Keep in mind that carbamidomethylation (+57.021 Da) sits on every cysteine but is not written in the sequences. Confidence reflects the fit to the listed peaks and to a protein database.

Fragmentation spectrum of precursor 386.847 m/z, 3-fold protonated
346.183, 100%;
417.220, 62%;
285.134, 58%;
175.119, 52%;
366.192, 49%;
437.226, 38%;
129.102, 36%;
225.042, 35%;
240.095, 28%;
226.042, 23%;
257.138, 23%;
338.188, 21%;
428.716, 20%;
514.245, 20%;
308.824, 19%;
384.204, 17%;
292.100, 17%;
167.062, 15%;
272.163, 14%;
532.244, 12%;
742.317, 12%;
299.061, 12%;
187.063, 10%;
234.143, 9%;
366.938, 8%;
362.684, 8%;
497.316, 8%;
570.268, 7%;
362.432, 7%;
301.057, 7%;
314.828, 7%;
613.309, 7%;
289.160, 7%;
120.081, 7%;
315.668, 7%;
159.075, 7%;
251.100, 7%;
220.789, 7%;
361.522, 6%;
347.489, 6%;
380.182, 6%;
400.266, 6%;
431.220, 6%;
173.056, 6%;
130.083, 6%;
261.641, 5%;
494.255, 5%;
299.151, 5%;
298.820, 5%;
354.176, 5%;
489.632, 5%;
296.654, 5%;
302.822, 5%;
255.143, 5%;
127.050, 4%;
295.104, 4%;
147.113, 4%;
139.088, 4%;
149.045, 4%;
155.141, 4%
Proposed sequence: HFVEGGDAGNR
P(correct): 99%
Mods: none; Monoisotopic mass: 1157.5214 Da; Matched intensity: 47%; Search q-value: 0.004; Protein's organism: Homo sapiens; Observed mass: 1157.519 Da; Termini: one end was not made by the enzyme
Peak identities: 120.081 imm F, 173.056 internal GD, 175.119 y1+, 257.138 a2+, 285.134 b2+, 289.160 y2+, 346.183 y3+, 366.192 b3-H2O+, 384.204 b3+, 417.220 y4+, 514.245 y5-H2O+, 532.244 y5+, 570.268 b5+, 742.317 b7+

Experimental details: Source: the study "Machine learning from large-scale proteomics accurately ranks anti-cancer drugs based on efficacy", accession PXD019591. This sample is of Homo sapiens origin. Sample conditions: material: cancer cell line. The proteins underwent trypsin digestion. Tandem mass spectra were obtained on Q Exactive Plus.